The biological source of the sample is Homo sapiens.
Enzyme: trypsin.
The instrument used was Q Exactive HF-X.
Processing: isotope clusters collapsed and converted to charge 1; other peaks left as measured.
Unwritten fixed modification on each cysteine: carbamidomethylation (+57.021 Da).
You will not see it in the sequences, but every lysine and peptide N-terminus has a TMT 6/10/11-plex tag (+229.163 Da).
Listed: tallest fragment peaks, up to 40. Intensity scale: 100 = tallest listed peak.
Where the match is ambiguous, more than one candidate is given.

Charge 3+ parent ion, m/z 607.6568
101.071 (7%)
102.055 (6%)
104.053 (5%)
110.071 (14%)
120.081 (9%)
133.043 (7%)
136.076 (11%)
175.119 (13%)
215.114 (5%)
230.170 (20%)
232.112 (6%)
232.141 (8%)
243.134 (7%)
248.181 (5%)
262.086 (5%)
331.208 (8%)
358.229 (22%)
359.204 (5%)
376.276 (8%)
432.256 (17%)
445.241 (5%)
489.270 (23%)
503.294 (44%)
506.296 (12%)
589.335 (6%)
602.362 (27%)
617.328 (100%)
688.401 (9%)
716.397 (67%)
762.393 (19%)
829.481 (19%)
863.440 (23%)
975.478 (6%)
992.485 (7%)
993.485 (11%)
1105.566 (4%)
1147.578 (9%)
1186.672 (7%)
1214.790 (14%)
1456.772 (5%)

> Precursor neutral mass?
It comes to 1819.949 Da, via (m/z − 1.00728) × 3.

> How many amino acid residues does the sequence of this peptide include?
Number of residues: 14.

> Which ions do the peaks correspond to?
{"101.071": "immonium Q", "102.055": "immonium E", "104.053": "immonium M", "133.043": "immonium C(cam)", "175.119": "y1", "215.114": "y2-NH3", "230.170": "whole tag", "232.141": "y2", "243.134": "internal LE", "262.086": "internal TC", "331.208": "y3", "358.229": "b1", "432.256": "y4", "489.270": "b2", "503.294": "y5", "589.335": "a3", "602.362": "y6", "617.328": "b3", "688.401": "a4", "716.397": "b4", "762.393": "y7", "829.481": "b5", "863.440": "y8", "992.485": "y9", "1105.566": "y10"}

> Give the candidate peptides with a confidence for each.
QMQVLETCVATVGR
Confidence: 0.99